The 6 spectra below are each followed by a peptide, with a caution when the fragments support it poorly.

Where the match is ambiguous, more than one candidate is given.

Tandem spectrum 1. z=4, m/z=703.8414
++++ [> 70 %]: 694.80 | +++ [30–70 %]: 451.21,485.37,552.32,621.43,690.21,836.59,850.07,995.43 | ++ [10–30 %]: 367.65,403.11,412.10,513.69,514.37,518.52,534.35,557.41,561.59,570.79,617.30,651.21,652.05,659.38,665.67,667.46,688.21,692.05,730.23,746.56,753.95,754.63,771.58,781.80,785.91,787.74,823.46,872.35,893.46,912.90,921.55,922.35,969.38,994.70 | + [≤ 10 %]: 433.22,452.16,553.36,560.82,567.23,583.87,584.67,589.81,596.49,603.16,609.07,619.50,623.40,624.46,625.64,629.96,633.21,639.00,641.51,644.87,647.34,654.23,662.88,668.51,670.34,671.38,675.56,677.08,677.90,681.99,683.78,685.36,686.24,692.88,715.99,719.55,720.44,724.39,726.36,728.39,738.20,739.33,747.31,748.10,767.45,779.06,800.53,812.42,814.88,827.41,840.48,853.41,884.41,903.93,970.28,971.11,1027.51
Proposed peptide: [TMTpro]-NVM[Oxidation]SAFGLTDDQVSGPPSAPTEDR selected as M+1 [confident]
Cleavages seen: 12 of 23
Species: Mus musculus
Stretches of unproven order: N1-A5, D11-Q12, S14-G15, P17-S18, P20-R24
Identified fragments: y9++ = 485.37, y5+ = 617.30, b9++ = 621.43, y6+ = 688.21, y14++ = 728.39, y15++ = 785.91, b12++ = 800.53, b5+ = 823.46, y16++ = 836.59, b13++ = 850.07, y8+ = 872.35, y18++ = 921.55, y9+ = 969.38, y9+ 13C = 970.28, y19++ = 995.43, b7+ = 1027.51

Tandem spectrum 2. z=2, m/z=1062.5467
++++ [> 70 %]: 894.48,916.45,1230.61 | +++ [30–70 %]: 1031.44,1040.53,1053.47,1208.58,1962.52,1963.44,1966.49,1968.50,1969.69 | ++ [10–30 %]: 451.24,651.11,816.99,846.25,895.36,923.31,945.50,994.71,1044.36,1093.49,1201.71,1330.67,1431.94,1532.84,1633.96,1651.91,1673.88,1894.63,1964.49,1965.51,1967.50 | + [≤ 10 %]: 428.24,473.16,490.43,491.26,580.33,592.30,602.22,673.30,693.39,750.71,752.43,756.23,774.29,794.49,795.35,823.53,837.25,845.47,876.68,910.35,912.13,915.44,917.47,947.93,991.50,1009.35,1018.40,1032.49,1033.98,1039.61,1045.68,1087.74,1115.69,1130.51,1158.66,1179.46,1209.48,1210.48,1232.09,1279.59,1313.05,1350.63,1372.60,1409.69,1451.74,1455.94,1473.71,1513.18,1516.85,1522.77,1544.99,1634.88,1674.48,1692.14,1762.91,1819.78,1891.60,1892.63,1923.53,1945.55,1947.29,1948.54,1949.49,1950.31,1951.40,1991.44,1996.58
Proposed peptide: [TMTpro]-GETTTEAVDAATAEK[TMTpro] plus a sodium ion in place of a proton (+21.982 Da), site not determined [fairly confident]
Species: Streptococcus sp.
Identified fragments: y1+ = 451.24, b2-H2O+ = 473.16, b2+ = 491.26, y2+ = 580.33, b3+ = 592.30, y3+ = 651.11, b4+ = 693.39, y4+ = 752.43, b5+ = 794.49, y5+ = 823.53, y6+ = 894.48, b6+ = 923.31, b7+ = 994.71, y7+ = 1031.44, y7+ 13C = 1032.49, prec-H2O++ = 1053.47, b8+ = 1093.49, y8+ = 1130.51, y9+ = 1201.71, b9+ = 1230.61, y10+ = 1330.67, b11+ = 1372.60, y11+ = 1431.94, b12+ = 1473.71, y12+ = 1532.84, y13+ = 1633.96, y13+ 13C = 1634.88, b14+ = 1673.88, y14+ = 1762.91

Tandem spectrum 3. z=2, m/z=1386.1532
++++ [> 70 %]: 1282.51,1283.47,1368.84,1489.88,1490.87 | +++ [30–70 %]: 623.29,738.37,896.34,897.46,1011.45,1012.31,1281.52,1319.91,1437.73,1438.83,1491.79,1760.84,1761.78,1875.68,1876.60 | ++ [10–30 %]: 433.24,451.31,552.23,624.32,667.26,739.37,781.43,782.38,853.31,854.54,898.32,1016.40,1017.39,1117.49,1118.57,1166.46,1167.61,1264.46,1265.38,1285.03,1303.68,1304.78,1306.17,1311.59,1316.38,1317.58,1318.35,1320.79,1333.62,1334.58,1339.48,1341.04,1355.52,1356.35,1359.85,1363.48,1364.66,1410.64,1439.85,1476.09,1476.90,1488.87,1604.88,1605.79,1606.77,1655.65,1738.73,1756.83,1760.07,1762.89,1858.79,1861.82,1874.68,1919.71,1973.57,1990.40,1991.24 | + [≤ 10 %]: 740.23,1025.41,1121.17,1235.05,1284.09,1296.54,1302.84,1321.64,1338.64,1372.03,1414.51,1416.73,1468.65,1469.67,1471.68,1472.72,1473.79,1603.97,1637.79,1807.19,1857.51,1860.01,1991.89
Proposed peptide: [TMTpro]-QYANDN[Deamidated]GVDGEWTYDDATK[TMTpro] [fairly confident]
Precursor mass error: +2.3 ppm
Cleavages seen: 16 of 18
Species: Streptococcus sp.
Stretches of unproven order: Y2-A3, G7-V8
Identified fragments: b1+ = 433.24, y1+ = 451.31, y2+ = 552.23, y3+ = 623.29, y3+ 13C = 624.32, b3+ = 667.26, y4+ = 738.37, y4+ 13C = 739.37, b4+ = 781.43, y5+ = 853.31, b5+ = 896.34, b5+ 13C = 897.46, b6+ = 1011.45, y6+ = 1016.40, y7+ = 1117.49, y7+ 13C = 1118.57, b8+ = 1167.61, b9-H2O+ = 1264.46, b9-H2O+ 13C = 1265.38, b9+ = 1282.51, b9+ 13C = 1283.47, y8+ = 1303.68, y8+ 13C = 1304.78, b10+ = 1339.48, b11+ = 1468.65, y10-H2O+ = 1471.68, y10+ = 1489.88, y11+ = 1604.88, y11+ 13C = 1605.79, b12-NH3+ = 1637.79, b13-NH3+ = 1738.73, y13+ = 1760.84, y13+ 13C = 1761.78, y14-NH3+ = 1858.79, y14+ = 1875.68, y14+ 13C = 1876.60

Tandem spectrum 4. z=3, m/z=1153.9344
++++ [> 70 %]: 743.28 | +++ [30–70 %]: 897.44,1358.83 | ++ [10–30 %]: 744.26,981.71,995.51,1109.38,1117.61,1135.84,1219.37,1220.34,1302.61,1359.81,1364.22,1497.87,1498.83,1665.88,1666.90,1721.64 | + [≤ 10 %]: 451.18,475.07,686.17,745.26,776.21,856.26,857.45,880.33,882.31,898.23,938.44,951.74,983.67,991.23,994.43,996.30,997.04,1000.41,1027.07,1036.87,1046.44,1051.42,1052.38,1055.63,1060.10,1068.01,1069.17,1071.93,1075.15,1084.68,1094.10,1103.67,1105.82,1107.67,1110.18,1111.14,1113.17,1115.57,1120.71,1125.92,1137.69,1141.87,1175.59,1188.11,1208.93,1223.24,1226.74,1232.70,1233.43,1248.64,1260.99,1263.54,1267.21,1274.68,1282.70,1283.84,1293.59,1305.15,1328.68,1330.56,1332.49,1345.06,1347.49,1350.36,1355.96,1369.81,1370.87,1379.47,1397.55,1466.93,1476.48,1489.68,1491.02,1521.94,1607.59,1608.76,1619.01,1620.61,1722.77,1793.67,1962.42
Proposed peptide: [TMTpro]-AVPNPVINPYQPAPPSGYFM[Oxidation]AAIPQTQNR selected as M+1 [fairly confident]
Cleavages seen: 7 of 28
Species: Mus musculus
Stretches of unproven order: A1-I7, P9-Y10, P12-A13, P14-A22, P24-R29
Identified fragments: y6+ = 743.28, y6+ 13C = 744.26, y16++ = 897.44, y18++ = 981.71, b7+ = 995.51, y21++ = 1175.59, y22++ = 1232.70, b22++ = 1302.61, b23++ = 1358.83, b10+ = 1369.81, b11+ = 1497.87, b11+ 13C = 1498.83, b13+ = 1665.88, b13+ 13C = 1666.90

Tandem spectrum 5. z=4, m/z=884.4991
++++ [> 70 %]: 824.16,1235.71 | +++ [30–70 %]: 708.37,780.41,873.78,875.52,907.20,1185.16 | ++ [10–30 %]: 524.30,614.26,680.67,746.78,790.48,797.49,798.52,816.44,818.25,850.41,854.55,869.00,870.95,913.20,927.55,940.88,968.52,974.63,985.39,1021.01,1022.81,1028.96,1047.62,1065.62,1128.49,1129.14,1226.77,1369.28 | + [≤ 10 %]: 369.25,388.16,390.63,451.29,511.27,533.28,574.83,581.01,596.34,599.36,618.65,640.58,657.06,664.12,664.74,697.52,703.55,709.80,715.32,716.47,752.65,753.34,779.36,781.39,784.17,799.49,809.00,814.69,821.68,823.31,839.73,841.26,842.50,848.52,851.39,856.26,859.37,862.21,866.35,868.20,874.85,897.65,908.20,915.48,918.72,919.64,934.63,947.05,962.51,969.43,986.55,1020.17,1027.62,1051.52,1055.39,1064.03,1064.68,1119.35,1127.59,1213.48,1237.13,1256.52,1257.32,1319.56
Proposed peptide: [TMTpro]-TFTVTEK[TMTpro]PEVIDASELTPAVT[Dehydrated]TYK[TMTpro] [tentative]; or [TMTpro]-TFTVTEK[TMTpro]PEVIDASELTPAVTT[Dehydrated]YK[TMTpro] [doubtful]
The doubt is over which residue is modified.
Species: Streptococcus sp.
Identified fragments (best match): y1+ = 451.29, y2-H2O+ = 596.34, y2+ = 614.26, b7++ = 708.37, y3+ = 715.32, y3+ 13C = 716.47, b4+ = 753.34, y4-H2O+ = 780.41, y4-H2O+ 13C = 781.39, y12++ = 784.17, b5+ = 854.55, b10++ = 870.95, y5+ = 897.65, b11++ = 927.55, y6+ = 968.52, y6+ 13C = 969.43, b12++ = 985.39, b13++ = 1021.01, y7-H2O+ = 1047.62, y7+ = 1065.62, b15++ = 1128.49, b16++ = 1185.16, b17-H2O++ = 1226.77, b17++ = 1235.71, b20++ = 1369.28

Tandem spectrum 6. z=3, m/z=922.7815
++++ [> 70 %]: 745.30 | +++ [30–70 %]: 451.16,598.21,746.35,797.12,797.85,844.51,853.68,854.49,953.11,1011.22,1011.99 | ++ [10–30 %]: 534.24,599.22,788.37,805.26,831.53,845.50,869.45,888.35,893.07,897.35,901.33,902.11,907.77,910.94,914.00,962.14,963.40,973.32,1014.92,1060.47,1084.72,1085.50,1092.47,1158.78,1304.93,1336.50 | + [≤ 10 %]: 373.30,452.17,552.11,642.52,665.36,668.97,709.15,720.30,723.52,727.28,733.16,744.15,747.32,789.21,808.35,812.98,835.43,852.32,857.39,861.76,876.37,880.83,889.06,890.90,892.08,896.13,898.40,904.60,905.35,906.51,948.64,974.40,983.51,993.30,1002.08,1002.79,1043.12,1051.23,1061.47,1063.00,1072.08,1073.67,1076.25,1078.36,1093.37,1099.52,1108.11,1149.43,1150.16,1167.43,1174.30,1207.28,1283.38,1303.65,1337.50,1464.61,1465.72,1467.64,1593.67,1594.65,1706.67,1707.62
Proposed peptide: [TMTpro]-Q[Deamidated]QNESAEDEQELSEVFM[Oxidation]K[TMTpro] [tentative]; or [TMTpro]-QQ[Deamidated]NESAEDEQELSEVFM[Oxidation]K[TMTpro] [doubtful]; or [TMTpro]-QQN[Deamidated]ESAEDEQELSEVFM[Oxidation]K[TMTpro] [doubtful]
The doubt is over which residue is modified.
Species: Mus musculus
Identified fragments (best match): y3++ = 373.30, y1+ = 451.16, y1+ 13C = 452.17, a2+ = 534.24, y2+ = 598.21, y2+ 13C = 599.22, b9++ = 668.97, y3-H2O+ = 727.28, y3+ = 745.30, y3+ 13C = 746.35, b11-H2O++ or b4-NH3+ = 788.37, b11++ = 797.12, b4+ = 805.26, y4+ = 844.51, y4+ 13C = 845.50, b12++ = 853.68, b13-H2O++ = 888.35, b13++ = 897.35, b14-H2O++ = 953.11, b14++ = 962.14, b6+ = 963.40, y5+ = 973.32, y5+ 13C = 974.40, b15++ = 1011.22, y6+ = 1060.47, y6+ 13C = 1061.47, b16++ = 1084.72, b7+ = 1092.47, b7+ 13C = 1093.37, b17-H2O++ = 1149.43, b8+ = 1207.28, b9+ = 1336.50, b9+ 13C = 1337.50, b10+ = 1464.61, b10+ 13C = 1465.72, b11+ = 1593.67, b11+ 13C = 1594.65, b12+ = 1706.67, b12+ 13C = 1707.62

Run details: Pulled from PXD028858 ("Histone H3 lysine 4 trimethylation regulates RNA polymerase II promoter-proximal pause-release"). Species of origin: Mus musculus. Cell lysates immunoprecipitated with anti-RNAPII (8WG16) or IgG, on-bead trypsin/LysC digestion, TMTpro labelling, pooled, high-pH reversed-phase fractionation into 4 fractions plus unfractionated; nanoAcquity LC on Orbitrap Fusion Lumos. Conditions of this sample: strain: E14 embryonic stem cells, DPY30-mAID; material: cells; extract: immunoprecipitate; mixed conditions: vehicle (DMSO) 0 h and auxin 8 h; anti-RNA polymerase II and IgG control pull-downs. The digest was prepared with trypsin. The mass spectrometer used was Orbitrap Fusion Lumos, with CID as the fragmentation method. Fragment m/z values are accurate only to about 0.5.